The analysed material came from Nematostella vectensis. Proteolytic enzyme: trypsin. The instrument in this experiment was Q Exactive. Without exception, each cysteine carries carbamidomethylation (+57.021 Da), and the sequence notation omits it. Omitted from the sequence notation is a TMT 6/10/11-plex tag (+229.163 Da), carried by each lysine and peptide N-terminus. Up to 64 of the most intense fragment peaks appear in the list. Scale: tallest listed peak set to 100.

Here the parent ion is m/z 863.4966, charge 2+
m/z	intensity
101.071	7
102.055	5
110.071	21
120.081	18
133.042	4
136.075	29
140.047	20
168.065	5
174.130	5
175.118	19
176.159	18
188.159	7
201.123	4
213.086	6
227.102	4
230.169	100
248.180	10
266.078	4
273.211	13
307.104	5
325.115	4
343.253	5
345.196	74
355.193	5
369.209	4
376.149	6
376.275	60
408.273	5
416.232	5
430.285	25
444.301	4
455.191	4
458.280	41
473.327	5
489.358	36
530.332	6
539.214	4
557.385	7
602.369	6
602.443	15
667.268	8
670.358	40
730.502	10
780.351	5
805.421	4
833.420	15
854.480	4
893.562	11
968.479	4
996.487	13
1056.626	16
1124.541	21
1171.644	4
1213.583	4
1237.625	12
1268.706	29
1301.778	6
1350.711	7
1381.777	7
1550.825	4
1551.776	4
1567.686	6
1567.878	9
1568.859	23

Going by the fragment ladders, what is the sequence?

Precursor (2+) at m/z 863.4966: neutral mass 1724.979 Da.

y-ion ladder, read starting at the C-terminus, from H2O plus a proton (19.018):
y1 376.275: +357.257 = K(+229.16)
y2 489.358: +113.083 = L/I
y3 602.443: +113.085 = L/I
y4 730.502: +128.059 = Q
y5 893.562: +163.060 = Y
y6 1056.626: +163.064 = Y
y7 1171.644: +115.018 = D
y8 1268.706: +97.062 = P
y9 1381.777: +113.071 = L/I
From the last y ion to the intact peptide (MH+): 344.21 = D with the terminal +229.16

Stepping through the b ions from the N-terminus, beginning from a proton (1.007):
b1 345.196: +344.189 = D with the terminal +229.16
b2 458.280: +113.084 = L/I
b4 670.358: +212.078 = a gap that may be D + P (this step gives no order)
b5 833.420: +163.062 = Y
b6 996.487: +163.067 = Y
b7 1124.541: +128.054 = Q
b8 1237.625: +113.084 = L/I
b9 1350.711: +113.086 = L/I
Step from the last b ion to MH+ less water: 357.26 = K(+229.16)

The peptide matched here is DLPDYYQIIK; its mass is calculated as 1724.975 Da. These steps cannot tell L from I.

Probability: 99%
Peak identities: 101.071 immonium Q, 136.075 immonium Y, 213.086 int PD, 230.169 whole tag, 345.196 b1, 376.149 int PDY, 376.275 y1, 430.285 a2, 455.191 int YYQ, 458.280 b2, 489.358 y2, 539.214 int PDYY, 602.443 y3, 667.268 int PDYYQ, 670.358 b4, 730.502 y4, 780.351 int PDYYQI, 805.421 a5, 833.420 b5, 854.480 precursor-H2O²⁺, 893.562 y5, 996.487 b6, 1056.626 y6, 1124.541 b7, 1171.644 y7, 1237.625 b8, 1268.706 y8, 1350.711 b9, 1381.777 y9